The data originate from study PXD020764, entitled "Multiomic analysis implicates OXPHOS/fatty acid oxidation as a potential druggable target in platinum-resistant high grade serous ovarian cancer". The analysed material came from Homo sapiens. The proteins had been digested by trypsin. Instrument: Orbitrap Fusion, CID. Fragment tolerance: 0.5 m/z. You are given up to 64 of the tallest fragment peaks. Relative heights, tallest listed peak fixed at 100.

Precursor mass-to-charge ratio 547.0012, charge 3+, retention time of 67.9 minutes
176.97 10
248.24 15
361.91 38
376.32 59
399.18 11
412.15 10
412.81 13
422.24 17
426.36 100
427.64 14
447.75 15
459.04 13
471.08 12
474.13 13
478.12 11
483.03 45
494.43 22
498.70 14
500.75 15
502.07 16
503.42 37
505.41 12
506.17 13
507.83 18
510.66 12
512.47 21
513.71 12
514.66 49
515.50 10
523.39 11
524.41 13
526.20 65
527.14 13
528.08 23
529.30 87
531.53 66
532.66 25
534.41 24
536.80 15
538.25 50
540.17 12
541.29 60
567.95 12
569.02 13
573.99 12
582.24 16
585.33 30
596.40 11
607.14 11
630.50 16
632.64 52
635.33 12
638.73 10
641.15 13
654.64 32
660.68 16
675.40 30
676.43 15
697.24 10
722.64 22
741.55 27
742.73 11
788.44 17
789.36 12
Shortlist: {"[+229.1629]-EIIHELEK[+42.0106]K[+229.1629]": "75%"}
Observed mass: 1637.982 Da
Ion assignments:
m/z 376.32: y1
m/z 675.40: y3
m/z 788.44: y4
m/z 528.08: y6++
m/z 641.15: y8++
m/z 585.33: b3
m/z 361.91: b4++
m/z 426.36: b5++
m/z 483.03: b6++
m/z 632.64: b8++
m/z 541.29: precursor-H2O+++
m/z 676.43: y3 isotope